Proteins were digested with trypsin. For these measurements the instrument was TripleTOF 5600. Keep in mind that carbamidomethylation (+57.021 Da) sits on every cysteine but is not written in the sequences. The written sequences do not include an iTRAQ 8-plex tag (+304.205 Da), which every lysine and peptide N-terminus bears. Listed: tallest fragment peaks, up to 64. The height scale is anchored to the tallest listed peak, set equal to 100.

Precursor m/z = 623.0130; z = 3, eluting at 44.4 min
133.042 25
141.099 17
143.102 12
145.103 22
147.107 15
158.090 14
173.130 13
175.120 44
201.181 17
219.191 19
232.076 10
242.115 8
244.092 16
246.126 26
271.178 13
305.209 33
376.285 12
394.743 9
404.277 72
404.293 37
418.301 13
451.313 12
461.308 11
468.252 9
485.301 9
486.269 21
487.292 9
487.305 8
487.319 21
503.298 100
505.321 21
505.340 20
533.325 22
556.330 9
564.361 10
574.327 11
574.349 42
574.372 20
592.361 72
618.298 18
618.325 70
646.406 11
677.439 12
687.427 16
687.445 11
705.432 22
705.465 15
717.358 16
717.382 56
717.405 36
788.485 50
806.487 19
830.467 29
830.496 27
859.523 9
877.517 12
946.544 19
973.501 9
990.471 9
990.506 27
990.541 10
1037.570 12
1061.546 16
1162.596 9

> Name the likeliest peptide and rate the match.
VTSLTACLVDQSLR (prob. 99%)

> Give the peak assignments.
133.042,imm. C(cam)
158.090,y1-NH3
175.120,y1
232.076,internal-AC
244.092,internal-DQ
271.178,y2-NH3
376.285,a1
404.277,b1
486.269,y4-NH3
487.319,b2-H2O
503.298,y4
505.321,b2
564.361,a3
574.349,b3-H2O
592.361,b3
618.325,y5
687.427,b4-H2O
705.432,b4
717.382,y6
788.485,b5-H2O
806.487,b5
830.467,y7
859.523,b6-H2O
877.517,b6
990.506,y8
1037.570,b7
1061.546,y9
1162.596,y10

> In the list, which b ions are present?
b1, b2, b3, b4, b5, b6 and b7.

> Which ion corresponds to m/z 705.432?
You are looking at b4 at m/z 705.432, which corresponds to the first 4 residues (VTSL), charge 1+.